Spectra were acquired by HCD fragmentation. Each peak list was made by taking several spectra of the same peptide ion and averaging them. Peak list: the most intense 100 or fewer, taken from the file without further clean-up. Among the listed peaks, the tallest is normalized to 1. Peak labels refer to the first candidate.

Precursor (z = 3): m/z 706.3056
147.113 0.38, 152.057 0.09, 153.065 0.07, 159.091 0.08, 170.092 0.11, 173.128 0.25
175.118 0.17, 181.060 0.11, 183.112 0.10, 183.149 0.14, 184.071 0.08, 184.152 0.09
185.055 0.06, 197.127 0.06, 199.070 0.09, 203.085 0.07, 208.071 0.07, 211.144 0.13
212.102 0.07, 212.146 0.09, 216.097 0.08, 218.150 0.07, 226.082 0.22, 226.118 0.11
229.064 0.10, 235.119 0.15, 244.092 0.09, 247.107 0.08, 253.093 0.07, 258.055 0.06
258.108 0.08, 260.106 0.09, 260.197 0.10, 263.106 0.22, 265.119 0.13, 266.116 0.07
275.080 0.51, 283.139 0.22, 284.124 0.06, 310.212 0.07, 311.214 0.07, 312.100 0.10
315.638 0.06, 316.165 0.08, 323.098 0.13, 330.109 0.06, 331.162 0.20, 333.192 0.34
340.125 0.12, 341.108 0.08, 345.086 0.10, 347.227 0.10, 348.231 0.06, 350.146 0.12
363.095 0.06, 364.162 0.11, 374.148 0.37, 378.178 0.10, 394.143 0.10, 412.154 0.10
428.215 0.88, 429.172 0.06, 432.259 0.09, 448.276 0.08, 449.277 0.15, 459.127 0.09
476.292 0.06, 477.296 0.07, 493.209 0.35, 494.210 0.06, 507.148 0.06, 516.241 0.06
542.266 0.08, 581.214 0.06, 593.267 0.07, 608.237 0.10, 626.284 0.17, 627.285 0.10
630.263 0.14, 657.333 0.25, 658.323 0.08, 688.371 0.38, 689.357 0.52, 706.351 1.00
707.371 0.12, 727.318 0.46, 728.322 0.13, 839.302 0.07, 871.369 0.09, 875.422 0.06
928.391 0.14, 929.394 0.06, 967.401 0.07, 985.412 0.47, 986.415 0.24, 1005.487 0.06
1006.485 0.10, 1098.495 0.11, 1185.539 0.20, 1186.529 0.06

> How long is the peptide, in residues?
Length: 20 residues.

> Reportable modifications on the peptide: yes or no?
Yes. Modification entry: carbamidomethylation on C4 and carbamidomethylation on C18.

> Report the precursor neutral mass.
First m/z − 1.00728, then × 3: 2115.895 Da.

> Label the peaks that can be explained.
147.11 y_1 | 218.15 y_2 | 378.18 y_3 | 493.21 y_4 | 247.11 y_4++ | 630.26 y_5 | 315.64 y_5++ | 727.32 y_6 | 364.16 y_6++ | 871.37 y_8 | 928.39 y_9 | 985.41 y_10 | 1098.50 y_11 | 1185.54 y_12 | 593.27 y_12++ | 244.09 b_2 | 967.40 y_10-H2O | 226.08 b_2-H2O | 340.13 b_3-H2O | 341.11 b_3-NH3 | 216.10 a_2 | 345.09 int(C(+57.02)DS-H2O) | 350.15 int(PHD) | 363.10 int(C(+57.02)DS) | 581.21 int(PHDC(+57.02)A) | 494.21 y_4 isotope | 728.32 y_6 isotope | 929.39 y_9 isotope | 986.42 y_10 isotope | 1186.53 y_12 isotope

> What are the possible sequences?
ENNC(+57.02)DSVISLGGGSPHDC(+57.02)AK
Chance of being right: 99%